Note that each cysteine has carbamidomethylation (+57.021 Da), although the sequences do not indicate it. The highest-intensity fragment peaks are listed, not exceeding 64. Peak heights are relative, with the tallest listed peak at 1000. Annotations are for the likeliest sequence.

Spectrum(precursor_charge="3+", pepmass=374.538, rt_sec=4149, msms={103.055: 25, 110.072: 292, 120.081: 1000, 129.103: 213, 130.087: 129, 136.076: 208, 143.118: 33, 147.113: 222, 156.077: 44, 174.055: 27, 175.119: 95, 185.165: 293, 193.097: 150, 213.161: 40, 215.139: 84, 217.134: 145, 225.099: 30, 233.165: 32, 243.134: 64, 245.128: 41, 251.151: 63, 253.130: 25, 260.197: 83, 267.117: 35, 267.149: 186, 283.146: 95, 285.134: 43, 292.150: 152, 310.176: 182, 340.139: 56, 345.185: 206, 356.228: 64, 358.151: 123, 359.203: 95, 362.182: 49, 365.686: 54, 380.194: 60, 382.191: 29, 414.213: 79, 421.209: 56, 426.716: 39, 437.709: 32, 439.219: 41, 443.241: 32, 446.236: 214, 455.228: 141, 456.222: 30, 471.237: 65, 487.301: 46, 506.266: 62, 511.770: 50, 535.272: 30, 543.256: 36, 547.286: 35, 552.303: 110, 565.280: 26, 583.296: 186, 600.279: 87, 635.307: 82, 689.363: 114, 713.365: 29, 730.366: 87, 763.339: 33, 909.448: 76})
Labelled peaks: [(185.165, "a2"), (110.072, "imm(H)"), (147.113, "y1"), (129.103, "y1-H2O"), (136.076, "imm(Y)"), (345.185, "y5^2"), (310.176, "y2"), (455.228, "y7^2"), (130.087, "y1-NH3"), (358.151, "internal GYH"), (689.363, "y5"), (552.303, "y4"), (414.213, "internal YHL"), (909.448, "y7"), (471.237, "internal IGYH"), (380.194, "internal HLE"), (421.209, "y3-H2O"), (511.770, "y8^2"), (362.182, "internal HLE-H2O"), (439.219, "y3"), (213.161, "b2"), (426.716, "y6^2"), (543.256, "internal YHLE"), (535.272, "y4-NH3")]
Putative peptide: VIGYHLEYK
Certainty: very strong, 99%
Formula: C54H80N12O14
Matched intensity: 43%
Cleavages seen: 8 of 8
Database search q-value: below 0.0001
From protein: Titin (TTN, Q8WZ42)
Location: 26545-26553
Protein's organism: Homo sapiens
Order not shown by the fragments: none

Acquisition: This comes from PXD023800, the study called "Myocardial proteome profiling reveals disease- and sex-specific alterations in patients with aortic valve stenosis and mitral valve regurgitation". Organism(s): Homo sapiens. The sample: run type: pooled QC; method: Q Exactive HF-X, label-free data-dependent acquisition, unfractionated. The protease here was trypsin. The experiment used HCD for fragmentation.